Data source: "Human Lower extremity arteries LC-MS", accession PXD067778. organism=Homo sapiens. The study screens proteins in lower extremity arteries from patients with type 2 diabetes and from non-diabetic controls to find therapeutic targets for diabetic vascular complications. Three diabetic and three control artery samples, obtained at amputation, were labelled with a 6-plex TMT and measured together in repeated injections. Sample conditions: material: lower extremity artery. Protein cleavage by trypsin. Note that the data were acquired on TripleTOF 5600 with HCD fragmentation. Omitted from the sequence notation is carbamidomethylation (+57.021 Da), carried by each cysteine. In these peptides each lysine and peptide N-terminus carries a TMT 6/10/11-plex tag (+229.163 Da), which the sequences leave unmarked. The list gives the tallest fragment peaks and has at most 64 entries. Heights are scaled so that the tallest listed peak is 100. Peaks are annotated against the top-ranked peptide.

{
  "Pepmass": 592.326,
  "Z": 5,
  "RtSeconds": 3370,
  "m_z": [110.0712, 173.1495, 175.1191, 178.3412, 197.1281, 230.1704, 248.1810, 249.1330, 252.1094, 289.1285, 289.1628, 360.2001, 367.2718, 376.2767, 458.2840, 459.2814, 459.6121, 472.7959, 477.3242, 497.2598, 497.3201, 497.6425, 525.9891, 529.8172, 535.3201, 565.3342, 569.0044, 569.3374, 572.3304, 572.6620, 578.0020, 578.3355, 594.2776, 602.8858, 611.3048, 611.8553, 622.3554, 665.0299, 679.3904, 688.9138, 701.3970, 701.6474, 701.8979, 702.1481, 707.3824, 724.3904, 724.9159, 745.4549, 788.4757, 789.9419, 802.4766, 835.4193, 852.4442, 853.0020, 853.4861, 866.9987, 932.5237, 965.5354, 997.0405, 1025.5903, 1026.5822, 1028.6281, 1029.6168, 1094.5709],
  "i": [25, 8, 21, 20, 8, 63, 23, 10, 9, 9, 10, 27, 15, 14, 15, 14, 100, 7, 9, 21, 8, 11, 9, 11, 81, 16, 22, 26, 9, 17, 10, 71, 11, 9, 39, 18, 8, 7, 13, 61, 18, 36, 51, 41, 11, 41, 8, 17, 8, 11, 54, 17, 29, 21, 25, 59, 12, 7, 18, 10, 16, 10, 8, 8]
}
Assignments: 110.0712: Imm-H; 175.1191: y1; 230.1704: tag ion; 249.1330: y4²⁺; 252.1094: internal NH; 289.1628: y2; 360.2001: y3; 459.6121: b6³⁺; 497.2598: y4; 535.3201: b8³⁺; 578.3355: b9³⁺; 594.2776: y5-NH3; 602.8858: b4²⁺; 611.3048: y5; 665.0299: b11³⁺; 688.9138: b6²⁺; 724.3904: y6; 745.4549: b7²⁺; 802.4766: b8²⁺; 835.4193: y7-NH3; 852.4442: y7; 866.9987: b9²⁺; 932.5237: b10²⁺; 965.5354: y8; 997.0405: b11²⁺; 1094.5709: y9
Putative peptide: KKMEGDLNEMEIQLNHANR
How sure: very strong, 99%
Modified residues: only the fixed ones
Molecular formula: C117[13C]12H216N33[15N]3O38S2
Theoretical neutral mass: 2956.5831 Da
Intensity explained: 58%
Bond coverage: 14 of 18
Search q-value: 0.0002
Neutral mass: 2956.594 Da
Order taken from the database: K1-E4, G5-D6